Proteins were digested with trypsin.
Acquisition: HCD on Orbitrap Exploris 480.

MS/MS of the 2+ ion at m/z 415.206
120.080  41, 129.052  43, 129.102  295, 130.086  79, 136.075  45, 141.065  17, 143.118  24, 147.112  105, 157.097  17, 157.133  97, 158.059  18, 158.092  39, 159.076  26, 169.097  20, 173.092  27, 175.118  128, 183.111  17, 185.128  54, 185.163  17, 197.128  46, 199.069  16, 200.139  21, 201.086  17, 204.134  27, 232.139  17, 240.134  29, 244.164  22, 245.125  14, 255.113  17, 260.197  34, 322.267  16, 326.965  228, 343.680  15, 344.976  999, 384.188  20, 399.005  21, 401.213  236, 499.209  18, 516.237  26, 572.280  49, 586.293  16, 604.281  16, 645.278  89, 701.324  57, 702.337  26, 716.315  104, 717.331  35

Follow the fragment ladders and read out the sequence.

With m/z 415.206 and charge 2+, the precursor has a neutral mass of 828.397 Da.

Reading the y ions from the C-terminus, with water plus a proton (19.018) as the start:
y1 175.118: +156.100 = R
y3 401.213: +226.095 = possibly E + P (order not shown)
y4 516.237: +115.024 = D
y5 645.278: +129.041 = E
y6 716.315: +71.037 = A
Subtracting the last y ion from MH+: 113.09 = L/I

Sequence with mass gaps: LAED[226.095 Da]R. Read L as L or I.

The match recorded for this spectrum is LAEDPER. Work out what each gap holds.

PE weighs 226.095, for the gap of 226.095.
Whole peptide: calculated 828.398 Da, measured 828.397.

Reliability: 0.99
Identified fragments:
157.133: a2+
158.092: y1-NH3+
175.118: y1+
185.128: b2+
384.188: y3-NH3+
401.213: y3+
499.209: y4-NH3+
516.237: y4+
645.278: y5+
716.315: y6+